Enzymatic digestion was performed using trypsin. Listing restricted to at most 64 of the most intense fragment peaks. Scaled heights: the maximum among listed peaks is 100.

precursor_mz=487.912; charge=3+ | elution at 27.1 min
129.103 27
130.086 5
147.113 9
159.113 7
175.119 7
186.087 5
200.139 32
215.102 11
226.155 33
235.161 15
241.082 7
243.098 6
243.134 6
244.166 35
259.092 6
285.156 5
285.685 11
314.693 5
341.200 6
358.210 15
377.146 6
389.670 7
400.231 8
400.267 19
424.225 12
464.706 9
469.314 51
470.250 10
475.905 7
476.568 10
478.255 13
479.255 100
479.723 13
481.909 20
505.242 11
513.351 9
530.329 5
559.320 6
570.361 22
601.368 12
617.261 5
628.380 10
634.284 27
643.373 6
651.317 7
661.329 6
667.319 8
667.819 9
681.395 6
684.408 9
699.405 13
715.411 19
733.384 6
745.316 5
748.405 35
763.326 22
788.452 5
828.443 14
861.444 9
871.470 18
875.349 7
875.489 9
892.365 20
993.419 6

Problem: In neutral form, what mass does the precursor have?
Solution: A neutral mass of 1460.714 Da follows from (m/z − 1.00728) × 3.

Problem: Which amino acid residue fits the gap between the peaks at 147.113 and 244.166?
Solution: The peaks are 97.053 apart, matching proline (P) with residue mass 97.053.

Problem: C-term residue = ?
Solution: Lysine [K].

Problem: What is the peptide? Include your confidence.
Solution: KNDFEEETPKPK, probability 0.99

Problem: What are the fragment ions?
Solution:
* 469.314 = y4+
* 244.166 = y2+
* 226.155 = y2-H2O+
* 129.103 = y1-H2O+
* 634.284 = b5+
* 763.326 = b6+
* 570.361 = y5+
* 892.365 = b7+
* 481.909 = precursor-H2O+++
* 235.161 = y4++
* 828.443 = y7+
* 699.405 = y6+
* 505.242 = b4+
* 285.685 = y5++
* 147.113 = y1+
* 667.819 = y11++ 13C
* 667.319 = y11++
* 875.349 = b7-NH3+
* 241.082 = int EE-H2O
* 681.395 = y6-H2O+
* 341.200 = y6-H2O++
* 993.419 = b8+
* 259.092 = int EE
* 377.146 = int NDF
* 745.316 = b6-H2O+
* 617.261 = b5-NH3+
* 130.086 = y1-NH3+

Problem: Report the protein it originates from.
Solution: Twin-arginine translocation protein, TatA (tatA/E, A0A916NWA0), residues 42 to 53.

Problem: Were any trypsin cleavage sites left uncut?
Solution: Yes, 1: after K1.